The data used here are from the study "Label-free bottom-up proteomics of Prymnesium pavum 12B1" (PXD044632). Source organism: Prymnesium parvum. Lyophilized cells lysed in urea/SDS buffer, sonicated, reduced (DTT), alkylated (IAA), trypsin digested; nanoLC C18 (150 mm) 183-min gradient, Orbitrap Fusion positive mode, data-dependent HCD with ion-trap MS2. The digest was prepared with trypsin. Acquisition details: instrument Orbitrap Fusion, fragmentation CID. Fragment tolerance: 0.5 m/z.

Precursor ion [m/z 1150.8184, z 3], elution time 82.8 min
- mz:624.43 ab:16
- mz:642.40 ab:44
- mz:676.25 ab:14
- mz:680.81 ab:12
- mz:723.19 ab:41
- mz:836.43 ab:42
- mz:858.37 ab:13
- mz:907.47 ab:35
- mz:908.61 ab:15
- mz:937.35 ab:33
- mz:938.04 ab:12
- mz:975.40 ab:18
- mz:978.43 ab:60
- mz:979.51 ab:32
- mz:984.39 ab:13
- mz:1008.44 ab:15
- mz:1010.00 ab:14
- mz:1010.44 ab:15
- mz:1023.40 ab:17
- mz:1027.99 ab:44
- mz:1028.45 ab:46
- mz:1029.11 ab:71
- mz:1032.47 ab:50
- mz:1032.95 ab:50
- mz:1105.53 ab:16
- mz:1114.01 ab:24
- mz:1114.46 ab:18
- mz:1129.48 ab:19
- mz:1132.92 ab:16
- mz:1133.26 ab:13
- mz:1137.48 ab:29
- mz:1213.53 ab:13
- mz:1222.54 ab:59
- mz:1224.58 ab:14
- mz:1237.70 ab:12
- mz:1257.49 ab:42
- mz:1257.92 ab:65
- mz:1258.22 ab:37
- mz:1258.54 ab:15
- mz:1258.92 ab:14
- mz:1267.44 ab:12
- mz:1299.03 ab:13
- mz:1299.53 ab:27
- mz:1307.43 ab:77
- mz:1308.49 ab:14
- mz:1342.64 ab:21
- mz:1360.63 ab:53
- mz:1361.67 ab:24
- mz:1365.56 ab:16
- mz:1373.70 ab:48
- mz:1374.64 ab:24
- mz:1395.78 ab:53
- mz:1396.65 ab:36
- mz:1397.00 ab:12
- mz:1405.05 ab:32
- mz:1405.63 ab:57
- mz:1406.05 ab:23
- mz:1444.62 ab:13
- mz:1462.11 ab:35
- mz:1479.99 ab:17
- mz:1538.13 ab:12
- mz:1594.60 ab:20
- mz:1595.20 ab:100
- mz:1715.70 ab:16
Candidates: {"YVDDC(cam)NAVAESYPHNPNGSPDGIAALC(cam)SEDGR": "high"}
Mods: carbamidomethylation on C5 and carbamidomethylation on C27; Formula: C142H212N42O55S2; Calculated mass: 3449.4525 Da; Explained intensity: 40%; Protein match: phosphoribosylformylglycinamidine synthase (AB1Y20_008975, A0AB34K323); Organism: Prymnesium parvum; Order not fixed by the main ion series: Y1-V2, C5-A7, H14-N15, P16-S19, P20-I23, S28-R32
Assignments: 680.81 y_13++ | 723.19 y_6 | 836.43 y_7 | 858.37 y_17++ | 907.47 y_8 | 908.61 y_8 iso1 | 937.35 b_8 | 978.43 y_9 | 979.51 y_9 iso1 | 984.39 y_19++ | 1008.44 b_9 | 1032.95 y_20++ | 1114.01 y_21++ | 1137.48 b_10 | 1224.58 b_11 | 1257.92 y_24++ | 1299.53 b_25-NH3++ or b_25-H2O++ | 1307.43 y_25++ | 1342.64 y_26++ or y_13-H2O | 1360.63 y_13 | 1361.67 y_13 iso1 | 1444.62 b_27++ | 1479.99 y_28++ | 1594.60 y_30++ | 1715.70 y_17